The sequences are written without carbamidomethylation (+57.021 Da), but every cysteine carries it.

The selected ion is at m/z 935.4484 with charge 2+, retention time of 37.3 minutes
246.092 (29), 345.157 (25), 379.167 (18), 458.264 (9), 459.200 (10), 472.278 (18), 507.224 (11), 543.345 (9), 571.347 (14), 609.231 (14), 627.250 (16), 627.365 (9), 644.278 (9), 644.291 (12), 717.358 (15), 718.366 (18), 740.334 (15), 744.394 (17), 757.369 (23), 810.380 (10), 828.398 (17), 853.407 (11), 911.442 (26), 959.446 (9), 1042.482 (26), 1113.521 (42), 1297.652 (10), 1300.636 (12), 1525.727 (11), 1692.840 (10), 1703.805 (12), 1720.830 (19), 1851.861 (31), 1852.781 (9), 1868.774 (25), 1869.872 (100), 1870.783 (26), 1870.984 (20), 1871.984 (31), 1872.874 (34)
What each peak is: {"1869.872": "precursor", "1113.521": "y12", "246.092": "b2", "911.442": "y10", "1042.482": "y11", "345.157": "b3", "757.369": "b8", "1720.830": "b19", "379.167": "y4", "828.398": "b9", "627.250": "b7-NH3", "717.358": "y8", "740.334": "b8-NH3", "1703.805": "b19-NH3", "1525.727": "y17", "507.224": "y6", "459.200": "b4", "1692.840": "a19", "1297.652": "y14", "959.446": "b10", "644.278": "b7"}
Peptide: MNVNGGAIAMGHPLGATGAM - 99%
Precursor mass error: +6.8 ppm
Protein match: 3-ketoacyl-CoA thiolase (CCNA_00075, A0A0H3C565)
Order not shown by the fragments: M1-N2, G11-H12, P13-L14, G15-A16, T17-A19

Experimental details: Organism(s): Caulobacter vibrioides NA1000. Sample conditions: strain: NA1000; material: whole cells. Digestion protease: trypsin. Which instrument? timsTOF Pro.